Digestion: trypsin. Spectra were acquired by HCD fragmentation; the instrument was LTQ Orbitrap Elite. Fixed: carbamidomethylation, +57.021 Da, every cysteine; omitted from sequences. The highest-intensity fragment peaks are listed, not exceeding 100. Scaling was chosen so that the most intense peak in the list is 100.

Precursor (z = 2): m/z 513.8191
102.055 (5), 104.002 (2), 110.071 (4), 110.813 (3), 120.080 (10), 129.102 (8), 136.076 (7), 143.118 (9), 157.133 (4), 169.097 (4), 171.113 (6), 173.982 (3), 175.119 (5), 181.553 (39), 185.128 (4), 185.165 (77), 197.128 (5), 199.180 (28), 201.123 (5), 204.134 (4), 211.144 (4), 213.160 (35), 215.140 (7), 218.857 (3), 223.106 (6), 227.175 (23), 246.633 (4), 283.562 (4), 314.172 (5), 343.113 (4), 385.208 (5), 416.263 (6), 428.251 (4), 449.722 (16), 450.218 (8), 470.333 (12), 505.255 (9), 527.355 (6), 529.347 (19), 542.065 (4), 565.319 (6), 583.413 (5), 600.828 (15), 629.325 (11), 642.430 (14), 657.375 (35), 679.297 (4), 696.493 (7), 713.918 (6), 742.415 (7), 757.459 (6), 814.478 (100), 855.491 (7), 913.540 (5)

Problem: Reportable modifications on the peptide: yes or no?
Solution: No, none to report.

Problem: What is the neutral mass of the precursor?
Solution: Multiplying (m/z − 1.00728) by 2 gives a neutral mass of 1025.624 Da.

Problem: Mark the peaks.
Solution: 175.119 = y1 +R; 416.263 = y3 +QI; 529.347 = y4 +I; 642.430 = y5 +I; 757.459 = y6 +D; 814.478 = y7 +G; 913.540 = y8 +V; 213.160 = b2 +LV; 385.208 = b4 +GD; 185.165 = a2; 199.180 = int II-CO; 227.175 = int II

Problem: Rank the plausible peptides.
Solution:
- LVGDIIQIR | 99%

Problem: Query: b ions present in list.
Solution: b2 and b4.

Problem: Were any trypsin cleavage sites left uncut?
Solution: The peptide contains none.